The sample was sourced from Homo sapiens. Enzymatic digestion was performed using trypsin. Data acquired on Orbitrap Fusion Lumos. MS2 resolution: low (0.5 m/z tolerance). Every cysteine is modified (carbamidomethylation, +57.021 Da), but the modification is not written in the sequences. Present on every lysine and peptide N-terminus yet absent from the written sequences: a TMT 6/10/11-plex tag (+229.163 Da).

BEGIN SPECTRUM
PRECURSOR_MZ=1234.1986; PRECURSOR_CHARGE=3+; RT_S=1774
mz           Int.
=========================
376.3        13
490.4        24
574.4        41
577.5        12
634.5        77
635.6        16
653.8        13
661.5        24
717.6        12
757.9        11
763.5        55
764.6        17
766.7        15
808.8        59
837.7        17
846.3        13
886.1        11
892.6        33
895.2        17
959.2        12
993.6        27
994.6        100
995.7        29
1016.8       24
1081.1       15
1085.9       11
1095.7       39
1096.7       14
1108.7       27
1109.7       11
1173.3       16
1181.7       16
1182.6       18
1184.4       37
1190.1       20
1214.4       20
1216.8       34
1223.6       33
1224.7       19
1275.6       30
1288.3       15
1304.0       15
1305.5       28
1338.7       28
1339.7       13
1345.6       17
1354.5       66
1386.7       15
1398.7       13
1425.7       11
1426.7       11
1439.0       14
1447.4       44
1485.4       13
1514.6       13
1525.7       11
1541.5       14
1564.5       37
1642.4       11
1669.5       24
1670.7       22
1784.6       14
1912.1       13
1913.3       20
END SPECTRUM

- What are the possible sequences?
  STGVSFWTQDSDENEQEQQS[+79.9663]DTEEGSNK (0.98)

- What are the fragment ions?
  * 994.6 = b7
* 634.5 = y4
* 1354.5 = y21²⁺ or b21²⁺
* 763.5 = y5
* 1447.4 = y22²⁺
* 574.4 = b4
* 1095.7 = b8
* 1564.5 = y24²⁺
* 1223.6 = b9
* 892.6 = y6
* 1275.6 = y9
* 995.7 = b7 13C
* 1338.7 = b10
* 993.6 = y7
* 1108.7 = y8
* 1016.8 = y15²⁺
* 661.5 = b5
* 490.4 = y2
* 1224.7 = b9 13C
* 895.2 = y13²⁺
* 764.6 = y5 13C
* 635.6 = y4 13C
* 766.7 = y11²⁺
* 1386.7 = y10-NH3
* 1288.3 = b20-H2O²⁺
* 1081.1 = y16²⁺
* 1096.7 = b8 13C
* 376.3 = y1
* 1485.4 = b24-H3PO4²⁺
* 1339.7 = b10 13C
* 577.5 = y3
* 717.6 = y11-H3PO4²⁺
* 1425.7 = b11
* 1085.9 = b17²⁺
* 1642.4 = y26²⁺
* 1426.7 = b11 13C
* 1109.7 = y8 13C

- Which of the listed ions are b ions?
  b4, b5, b7, b8, b9, b10, b11 and b17.

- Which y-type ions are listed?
  y1, y2, y3, y4, y5, y6, y7, y8, y9, y11, y13, y15, y16, y22, y24 and y26.

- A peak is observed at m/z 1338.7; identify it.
  The peak at m/z 1338.7 is b10: the first 10 residues (STGVSFWTQD), charge 1+.

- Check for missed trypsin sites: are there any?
  It has none.